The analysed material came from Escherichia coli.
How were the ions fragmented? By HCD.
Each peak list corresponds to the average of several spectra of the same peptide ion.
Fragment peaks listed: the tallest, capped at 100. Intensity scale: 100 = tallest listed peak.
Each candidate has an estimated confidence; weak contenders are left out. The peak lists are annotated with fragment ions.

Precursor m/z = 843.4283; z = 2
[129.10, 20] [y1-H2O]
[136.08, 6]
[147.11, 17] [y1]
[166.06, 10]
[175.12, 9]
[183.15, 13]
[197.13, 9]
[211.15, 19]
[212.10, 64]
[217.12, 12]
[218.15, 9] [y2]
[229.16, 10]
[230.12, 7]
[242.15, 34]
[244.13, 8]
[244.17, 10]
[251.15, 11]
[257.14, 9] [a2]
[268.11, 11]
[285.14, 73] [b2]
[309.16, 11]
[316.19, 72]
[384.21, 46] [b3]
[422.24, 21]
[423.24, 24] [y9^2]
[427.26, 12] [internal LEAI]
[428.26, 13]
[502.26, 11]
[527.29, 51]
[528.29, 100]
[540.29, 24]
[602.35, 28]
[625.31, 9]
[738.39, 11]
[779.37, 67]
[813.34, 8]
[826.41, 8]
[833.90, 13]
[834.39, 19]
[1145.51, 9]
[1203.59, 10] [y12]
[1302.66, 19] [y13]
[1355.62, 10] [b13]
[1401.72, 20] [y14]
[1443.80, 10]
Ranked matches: {"FHVVENDGGSLEAIAK": 0.90}
Formula: C74H116N20O25; Source protein: Probable L,D-transpeptidase YcfS (ycfS, P75954); Residues: 46-61; Organism: Escherichia coli